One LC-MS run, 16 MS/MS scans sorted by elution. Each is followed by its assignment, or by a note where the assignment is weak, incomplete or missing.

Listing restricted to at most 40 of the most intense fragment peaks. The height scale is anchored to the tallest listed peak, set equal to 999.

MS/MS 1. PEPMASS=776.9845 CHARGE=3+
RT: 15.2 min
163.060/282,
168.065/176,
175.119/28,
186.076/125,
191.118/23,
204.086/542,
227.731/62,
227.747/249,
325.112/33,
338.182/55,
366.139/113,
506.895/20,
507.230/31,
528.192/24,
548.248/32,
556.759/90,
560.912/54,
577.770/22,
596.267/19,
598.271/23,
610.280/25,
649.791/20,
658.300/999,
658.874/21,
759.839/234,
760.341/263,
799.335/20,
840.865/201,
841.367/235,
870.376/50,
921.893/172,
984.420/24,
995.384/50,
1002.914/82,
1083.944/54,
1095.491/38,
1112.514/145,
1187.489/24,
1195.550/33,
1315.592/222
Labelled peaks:
- 175.119: y1
- 338.182: y2
- 598.271: y4
- 799.335: y6
- 870.376: y7
- 984.420: y8
- 168.065: HexNAc-2H2O
- 186.076: HexNAc-H2O
- 204.086: HexNAc
- 366.139: HexHexNAc
- 506.895: Y2+++
- 528.192: Hex2HexNAc
- 556.759: Y0++
- 560.912: Y3+++
- 658.300: Y1++
- 759.839: Y2++
- 840.865: Y3++
- 921.893: Y4++
- 1002.914: Y5++
- 1112.514: Y0
- 1315.592: Y1
- 507.230: Y2+++ isotope
- 760.341: Y2++ isotope
- 841.367: Y3++ isotope
Best hit: KN[Glycan:HexNAc2Hex5]ASNMEYR
Conf.: 90%
Formula: C91H149N17O51S
Share of listed intensity explained: 80%
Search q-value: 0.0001

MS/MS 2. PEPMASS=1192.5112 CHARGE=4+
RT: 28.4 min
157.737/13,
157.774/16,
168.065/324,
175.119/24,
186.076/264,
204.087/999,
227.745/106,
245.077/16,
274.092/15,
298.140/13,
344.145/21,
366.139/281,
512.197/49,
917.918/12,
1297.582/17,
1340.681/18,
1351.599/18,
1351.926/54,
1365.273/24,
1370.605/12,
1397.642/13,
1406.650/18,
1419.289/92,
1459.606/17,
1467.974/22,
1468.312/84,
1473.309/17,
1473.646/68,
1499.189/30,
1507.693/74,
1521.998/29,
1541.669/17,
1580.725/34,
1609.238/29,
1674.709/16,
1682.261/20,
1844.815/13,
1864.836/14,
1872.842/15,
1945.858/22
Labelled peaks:
- 175.119: y1
- 245.077: b2
- 344.145: b3
- 1459.606: b12
- 1674.709: b14
- 168.065: HexNAc-2H2O
- 186.076: HexNAc-H2O
- 204.087: HexNAc
- 366.139: HexHexNAc
- 512.197: HexHexNAcFuc
- 1507.693: Y1++
- 1580.725: Y1+Fuc++
- 1609.238: Y2++
- 1682.261: Y2+Fuc++
Best hit: EDVVFTC[Carbamidomethyl]QVEHDSQPAITENHTVR, glycosylated (about 1956 Da of glycan, composition uncertain)
Conf.: 90%

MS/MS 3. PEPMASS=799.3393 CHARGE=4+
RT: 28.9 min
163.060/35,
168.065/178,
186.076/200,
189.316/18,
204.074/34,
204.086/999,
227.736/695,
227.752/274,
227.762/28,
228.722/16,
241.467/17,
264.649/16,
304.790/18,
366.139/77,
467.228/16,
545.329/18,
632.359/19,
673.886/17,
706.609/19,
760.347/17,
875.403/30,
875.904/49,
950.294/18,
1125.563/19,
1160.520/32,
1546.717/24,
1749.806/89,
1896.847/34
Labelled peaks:
- 545.329: y5
- 632.359: y6
- 1125.563: y10
- 168.065: HexNAc-2H2O
- 186.076: HexNAc-H2O
- 204.086: HexNAc
- 366.139: HexHexNAc
- 875.403: Y1++
- 1546.717: Y0
- 1749.806: Y1
- 875.904: Y1++ isotope
Best hit: GNYSC[Carbamidomethyl]FVSSPSITK plus an N-glycan near 1648 Da; its composition is open
Conf.: 90%

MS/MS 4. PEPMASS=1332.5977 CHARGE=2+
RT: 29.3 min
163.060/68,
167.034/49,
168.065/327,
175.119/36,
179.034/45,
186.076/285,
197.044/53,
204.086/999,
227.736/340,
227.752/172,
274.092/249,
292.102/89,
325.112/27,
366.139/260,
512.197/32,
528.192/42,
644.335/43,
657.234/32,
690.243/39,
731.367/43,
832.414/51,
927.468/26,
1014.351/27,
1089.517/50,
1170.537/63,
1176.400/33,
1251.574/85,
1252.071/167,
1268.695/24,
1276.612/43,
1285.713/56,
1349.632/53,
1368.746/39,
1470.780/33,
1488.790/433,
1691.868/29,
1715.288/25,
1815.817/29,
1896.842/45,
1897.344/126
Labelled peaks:
- 175.119: y1
- 644.335: y6
- 731.367: y7
- 832.414: y8
- 168.065: HexNAc-2H2O
- 186.076: HexNAc-H2O
- 204.086: HexNAc
- 366.139: HexHexNAc
- 528.192: Hex2HexNAc
- 927.468: Y3++
- 1089.517: Y5++
- 1285.713: Y0
- 1488.790: Y1
- 1691.868: Y2
Best hit: LLNLTSPEATAR with an N-glycan of about 1378 Da, composition not settled
Conf.: 90%

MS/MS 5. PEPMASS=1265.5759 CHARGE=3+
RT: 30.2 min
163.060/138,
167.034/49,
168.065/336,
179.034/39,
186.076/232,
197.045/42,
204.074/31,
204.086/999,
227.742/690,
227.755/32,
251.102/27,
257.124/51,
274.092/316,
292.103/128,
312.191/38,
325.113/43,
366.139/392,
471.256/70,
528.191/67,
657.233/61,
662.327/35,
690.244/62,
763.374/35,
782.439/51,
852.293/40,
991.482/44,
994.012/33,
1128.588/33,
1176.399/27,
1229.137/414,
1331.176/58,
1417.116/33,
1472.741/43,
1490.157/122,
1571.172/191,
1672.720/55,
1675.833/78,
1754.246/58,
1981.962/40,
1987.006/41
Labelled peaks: none
Best hit: none found

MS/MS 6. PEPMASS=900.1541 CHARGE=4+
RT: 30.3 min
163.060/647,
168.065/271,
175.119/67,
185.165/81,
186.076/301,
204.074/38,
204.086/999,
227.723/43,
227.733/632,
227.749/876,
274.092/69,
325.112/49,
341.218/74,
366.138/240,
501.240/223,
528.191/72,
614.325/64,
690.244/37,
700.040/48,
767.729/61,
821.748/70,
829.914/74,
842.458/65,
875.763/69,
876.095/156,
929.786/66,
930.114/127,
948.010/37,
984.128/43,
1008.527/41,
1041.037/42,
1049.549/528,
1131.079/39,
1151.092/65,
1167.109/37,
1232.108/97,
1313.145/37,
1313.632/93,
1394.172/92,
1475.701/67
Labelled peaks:
- 175.119: y1
- 501.240: y4
- 614.325: y5
- 1008.527: y9
- 341.218: b3
- 185.165: a2
- 168.065: HexNAc-2H2O
- 186.076: HexNAc-H2O
- 204.086: HexNAc
- 366.138: HexHexNAc
- 528.191: Hex2HexNAc
- 700.040: Y1+++
- 767.729: Y2+++
- 821.748: Y3+++
- 875.763: Y4+++
- 929.786: Y5+++
- 948.010: Y0++
- 1049.549: Y1++
- 1151.092: Y2++
- 1232.108: Y3++
- 1313.145: Y4++
- 1394.172: Y5++
- 876.095: Y4+++ isotope
- 930.114: Y5+++ isotope
Best hit: LVQVGIYN[Glycan:HexNAc2Hex8]GTHVIPNDR
Conf.: 90%
Formula: C148H241N27O75
Share of listed intensity explained: 58%
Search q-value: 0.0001

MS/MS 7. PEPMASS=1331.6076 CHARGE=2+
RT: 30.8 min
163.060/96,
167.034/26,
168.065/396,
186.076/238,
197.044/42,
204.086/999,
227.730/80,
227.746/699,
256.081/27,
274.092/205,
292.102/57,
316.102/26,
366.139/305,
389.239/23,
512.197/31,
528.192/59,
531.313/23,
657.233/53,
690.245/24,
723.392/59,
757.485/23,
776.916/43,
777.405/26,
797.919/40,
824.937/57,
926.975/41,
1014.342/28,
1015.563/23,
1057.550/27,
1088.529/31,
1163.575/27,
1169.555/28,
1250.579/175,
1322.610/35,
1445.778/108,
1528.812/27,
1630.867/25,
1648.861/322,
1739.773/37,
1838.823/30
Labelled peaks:
- 389.239: y3
- 531.313: y5
- 757.485: y7
- 1015.563: y9
- 1057.550: b10
- 168.065: HexNAc-2H2O
- 186.076: HexNAc-H2O
- 204.086: HexNAc
- 366.139: HexHexNAc
- 528.192: Hex2HexNAc
- 723.392: Y0++
- 824.937: Y1++
- 1088.529: Y4++
- 1169.555: Y5++
- 1445.778: Y0
- 1648.861: Y1
Best hit: NSTKEEILAALEK carrying about 1216 Da of N-glycan of unsettled composition
Conf.: 90%

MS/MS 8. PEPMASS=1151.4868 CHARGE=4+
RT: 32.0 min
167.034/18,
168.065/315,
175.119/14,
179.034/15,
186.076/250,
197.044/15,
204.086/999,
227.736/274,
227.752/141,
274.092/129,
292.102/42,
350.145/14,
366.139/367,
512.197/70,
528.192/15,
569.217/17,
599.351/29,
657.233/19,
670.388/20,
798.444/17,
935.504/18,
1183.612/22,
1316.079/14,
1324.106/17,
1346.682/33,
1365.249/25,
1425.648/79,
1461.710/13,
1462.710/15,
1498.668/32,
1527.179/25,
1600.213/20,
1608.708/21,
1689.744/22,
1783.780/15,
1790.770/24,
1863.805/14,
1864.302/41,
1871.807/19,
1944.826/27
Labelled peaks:
- 175.119: y1
- 599.351: y5
- 670.388: y6
- 798.444: y7
- 935.504: y8
- 1183.612: y10
- 1346.682: y11
- 1461.710: y12
- 168.065: HexNAc-2H2O
- 186.076: HexNAc-H2O
- 204.086: HexNAc
- 366.139: HexHexNAc
- 512.197: HexHexNAcFuc
- 528.192: Hex2HexNAc
- 1324.106: Y0++
- 1425.648: Y1++
- 1498.668: Y1+Fuc++
- 1527.179: Y2++
- 1600.213: Y2+Fuc++
- 1462.710: y12 isotope
Best hit: ANDSDQGANAEIDYTFHQAPEVVR with an N-glycan of about 1956 Da, composition not settled
Conf.: 90%

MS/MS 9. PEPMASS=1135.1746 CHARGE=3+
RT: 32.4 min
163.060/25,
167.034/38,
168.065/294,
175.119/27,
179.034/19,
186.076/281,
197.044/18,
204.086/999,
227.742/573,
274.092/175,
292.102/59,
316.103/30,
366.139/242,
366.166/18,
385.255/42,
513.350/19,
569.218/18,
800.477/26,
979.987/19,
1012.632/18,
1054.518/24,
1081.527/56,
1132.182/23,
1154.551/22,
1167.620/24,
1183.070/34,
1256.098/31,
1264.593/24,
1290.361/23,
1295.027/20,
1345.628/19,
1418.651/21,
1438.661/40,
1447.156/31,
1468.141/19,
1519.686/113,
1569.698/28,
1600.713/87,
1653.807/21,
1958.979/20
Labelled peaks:
- 175.119: y1
- 385.255: y3
- 513.350: y4
- 800.477: y6
- 1012.632: y8
- 168.065: HexNAc-2H2O
- 186.076: HexNAc-H2O
- 204.086: HexNAc
- 366.139: HexHexNAc
- 979.987: Y0++
- 1081.527: Y1++
- 1154.551: Y1+Fuc++
- 1183.070: Y2++
- 1256.098: Y2+Fuc++
- 1958.979: Y0
Best hit: GEGNETNNMVITWKPLR plus an N-glycan near 1445 Da; its composition is open
Conf.: 90%

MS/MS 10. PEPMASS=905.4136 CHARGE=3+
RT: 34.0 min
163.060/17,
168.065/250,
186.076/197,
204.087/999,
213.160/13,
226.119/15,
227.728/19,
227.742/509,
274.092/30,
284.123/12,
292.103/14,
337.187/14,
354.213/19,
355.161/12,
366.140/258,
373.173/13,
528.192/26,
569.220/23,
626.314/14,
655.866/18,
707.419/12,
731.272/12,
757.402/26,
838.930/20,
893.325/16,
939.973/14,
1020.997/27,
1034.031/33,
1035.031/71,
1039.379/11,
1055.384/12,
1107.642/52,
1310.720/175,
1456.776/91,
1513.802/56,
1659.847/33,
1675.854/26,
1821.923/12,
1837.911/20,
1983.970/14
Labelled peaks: none
Best hit: not identified

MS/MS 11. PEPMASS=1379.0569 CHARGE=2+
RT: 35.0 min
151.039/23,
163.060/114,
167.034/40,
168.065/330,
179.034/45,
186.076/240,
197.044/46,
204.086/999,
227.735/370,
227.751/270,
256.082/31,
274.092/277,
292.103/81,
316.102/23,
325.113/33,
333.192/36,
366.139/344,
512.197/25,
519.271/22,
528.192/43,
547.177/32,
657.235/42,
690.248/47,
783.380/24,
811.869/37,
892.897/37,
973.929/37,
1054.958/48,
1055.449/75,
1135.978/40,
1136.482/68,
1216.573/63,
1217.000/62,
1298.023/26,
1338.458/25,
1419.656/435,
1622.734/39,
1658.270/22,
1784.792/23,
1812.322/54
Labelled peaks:
- 333.192: y2
- 519.271: y3
- 783.380: y5
- 168.065: HexNAc-2H2O
- 186.076: HexNAc-H2O
- 204.086: HexNAc
- 366.139: HexHexNAc
- 528.192: Hex2HexNAc
- 811.869: Y2++
- 892.897: Y3++
- 973.929: Y4++
- 1054.958: Y5++
- 1216.573: Y0
- 1419.656: Y1
- 1622.734: Y2
- 1784.792: Y3
Best hit: GYNVTYWWK plus an N-glycan near 1541 Da; its composition is open
Conf.: 90%

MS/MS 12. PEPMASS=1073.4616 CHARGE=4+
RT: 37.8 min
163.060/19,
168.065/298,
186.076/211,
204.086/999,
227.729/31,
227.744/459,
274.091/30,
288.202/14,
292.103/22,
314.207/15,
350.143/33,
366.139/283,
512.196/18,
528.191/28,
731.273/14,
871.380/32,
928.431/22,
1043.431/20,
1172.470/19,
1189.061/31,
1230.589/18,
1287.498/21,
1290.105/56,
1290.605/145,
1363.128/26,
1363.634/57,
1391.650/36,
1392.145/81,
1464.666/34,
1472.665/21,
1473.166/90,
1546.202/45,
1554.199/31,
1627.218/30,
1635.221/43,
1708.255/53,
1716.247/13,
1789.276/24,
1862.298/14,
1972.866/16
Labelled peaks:
- 288.202: y2
- 871.380: y6
- 1043.431: y8
- 1172.470: y9
- 1287.498: y10
- 314.207: b3
- 168.065: HexNAc-2H2O
- 186.076: HexNAc-H2O
- 204.086: HexNAc
- 366.139: HexHexNAc
- 512.196: HexHexNAcFuc
- 528.191: Hex2HexNAc
- 1290.105: Y1++
- 1363.128: Y1+Fuc++
- 1391.650: Y2++
- 1464.666: Y2+Fuc++
- 1472.665: Y3++
- 1290.605: Y1++ isotope
- 1363.634: Y1+Fuc++ isotope
- 1392.145: Y2++ isotope
Best hit: VLTLANFTTKDEGDYMC[Carbamidomethyl]ELR, glycosylated (about 1915 Da of glycan, composition uncertain)
Conf.: 90%

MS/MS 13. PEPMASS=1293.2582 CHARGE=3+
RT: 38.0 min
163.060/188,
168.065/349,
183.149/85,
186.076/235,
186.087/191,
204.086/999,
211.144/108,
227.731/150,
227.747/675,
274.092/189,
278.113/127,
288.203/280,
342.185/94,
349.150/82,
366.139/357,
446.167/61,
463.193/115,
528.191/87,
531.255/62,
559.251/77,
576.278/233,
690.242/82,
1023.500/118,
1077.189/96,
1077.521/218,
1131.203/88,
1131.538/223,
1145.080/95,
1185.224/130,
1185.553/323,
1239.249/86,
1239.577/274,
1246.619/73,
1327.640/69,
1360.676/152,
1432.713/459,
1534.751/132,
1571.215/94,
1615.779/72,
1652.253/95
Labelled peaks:
- 288.203: y2
- 186.087: b2
- 349.150: b3
- 463.193: b4
- 576.278: b5
- 446.167: b4-NH3
- 559.251: b5-NH3
- 168.065: HexNAc-2H2O
- 186.076: HexNAc-H2O
- 204.086: HexNAc
- 366.139: HexHexNAc
- 528.191: Hex2HexNAc
- 1077.189: Y3+++
- 1131.203: Y4+++
- 1185.224: Y5+++
- 1432.713: Y1++
- 183.149: internal LP-CO
- 211.144: internal LP
- 278.113: internal NY
- 342.185: internal PIM
- 1077.521: Y3+++ isotope
- 1131.538: Y4+++ isotope
- 1185.553: Y5+++ isotope
Best hit: ANYNLPIMVTDSGKPPMTNITDLR carrying about 1216 Da of N-glycan of unsettled composition
Conf.: 90%

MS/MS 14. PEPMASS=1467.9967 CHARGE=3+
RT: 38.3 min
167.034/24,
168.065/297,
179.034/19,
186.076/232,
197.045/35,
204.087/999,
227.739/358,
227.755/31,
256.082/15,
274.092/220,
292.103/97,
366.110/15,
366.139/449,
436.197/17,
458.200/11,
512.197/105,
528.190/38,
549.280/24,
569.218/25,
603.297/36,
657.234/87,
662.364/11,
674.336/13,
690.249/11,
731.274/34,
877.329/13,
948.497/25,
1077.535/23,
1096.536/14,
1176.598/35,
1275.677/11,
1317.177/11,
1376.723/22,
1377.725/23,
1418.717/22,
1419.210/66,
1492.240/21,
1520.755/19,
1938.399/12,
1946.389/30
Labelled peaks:
- 436.197: y3
- 549.280: y4
- 662.364: y5
- 948.497: y9
- 1077.535: y10
- 1176.598: y11
- 1275.677: y12
- 1376.723: y13
- 458.200: b5
- 168.065: HexNAc-2H2O
- 186.076: HexNAc-H2O
- 204.087: HexNAc
- 366.139: HexHexNAc
- 512.197: HexHexNAcFuc
- 528.190: Hex2HexNAc
- 1317.177: Y0++
- 1418.717: Y1++
- 1377.725: y13 isotope
- 1419.210: Y1++ isotope
Best hit: GSQGQFPLTQNVTVVEGGTAILTC[Carbamidomethyl]R plus an N-glycan near 1769 Da; its composition is open
Conf.: 90%

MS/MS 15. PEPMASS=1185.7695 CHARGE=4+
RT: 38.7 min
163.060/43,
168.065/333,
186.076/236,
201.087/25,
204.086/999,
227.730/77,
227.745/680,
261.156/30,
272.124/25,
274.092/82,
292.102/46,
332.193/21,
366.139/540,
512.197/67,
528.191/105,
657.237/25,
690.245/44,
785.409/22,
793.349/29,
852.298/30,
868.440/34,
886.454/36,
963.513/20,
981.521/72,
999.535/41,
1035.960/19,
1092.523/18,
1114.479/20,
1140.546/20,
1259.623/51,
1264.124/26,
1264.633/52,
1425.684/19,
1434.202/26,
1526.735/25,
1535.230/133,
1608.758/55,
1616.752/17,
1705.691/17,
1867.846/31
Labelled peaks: none
Best hit: unidentified

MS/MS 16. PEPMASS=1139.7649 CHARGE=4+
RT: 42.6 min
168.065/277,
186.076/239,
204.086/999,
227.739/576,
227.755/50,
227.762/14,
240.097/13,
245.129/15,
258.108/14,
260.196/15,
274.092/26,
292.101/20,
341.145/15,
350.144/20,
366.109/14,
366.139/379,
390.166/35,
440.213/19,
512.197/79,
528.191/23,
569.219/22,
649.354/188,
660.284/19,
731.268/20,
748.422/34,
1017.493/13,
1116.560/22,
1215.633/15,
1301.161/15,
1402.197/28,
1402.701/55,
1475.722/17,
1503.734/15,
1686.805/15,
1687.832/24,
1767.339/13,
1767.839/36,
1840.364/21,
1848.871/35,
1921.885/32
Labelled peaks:
- 260.196: y2
- 649.354: y5
- 748.422: y6
- 258.108: b2
- 660.284: b6
- 1017.493: b9
- 1116.560: b10
- 1215.633: b11
- 240.097: b2-H2O
- 341.145: b3-H2O
- 440.213: b4-H2O
- 1687.832: b16-H2O
- 168.065: HexNAc-2H2O
- 186.076: HexNAc-H2O
- 204.086: HexNAc
- 366.139: HexHexNAc
- 512.197: HexHexNAcFuc
- 528.191: Hex2HexNAc
- 1402.197: Y1++
- 1503.734: Y2++
- 245.129: internal PF
- 390.166: internal PYE
- 1402.701: Y1++ isotope
Best hit: EQTVSDPFLVVSNTSTFVPYEIK with an N-glycan of about 1956 Da, composition not settled
Conf.: 90%

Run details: Enzymatic digestion was performed using trypsin. Fragmentation method: HCD.